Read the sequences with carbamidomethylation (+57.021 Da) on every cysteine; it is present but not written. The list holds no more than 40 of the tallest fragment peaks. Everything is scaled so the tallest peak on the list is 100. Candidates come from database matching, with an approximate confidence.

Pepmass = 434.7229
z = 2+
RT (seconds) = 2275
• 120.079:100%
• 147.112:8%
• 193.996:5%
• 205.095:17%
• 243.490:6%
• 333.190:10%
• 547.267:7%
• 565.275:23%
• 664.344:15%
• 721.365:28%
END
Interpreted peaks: {"y_1": 147.112, "y_2": 333.190, "y_4": 565.275, "y_5": 664.344, "y_6": 721.365, "b_2": 205.095, "y_4-H2O": 547.267, "Imm-F": 120.079}
Match: FGVMTWK (prob. 0.99)
Mods: none
Elemental formula: C42H61N9O9S
Error: -0.1 ppm
Matched intensity: 95%
Cleavages seen: 5 of 6
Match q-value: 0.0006
Order not shown by the fragments: M4-T5

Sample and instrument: The peptides come from proteins digested with trypsin. Precursors were fragmented using HCD; instrument: Orbitrap Exploris 480.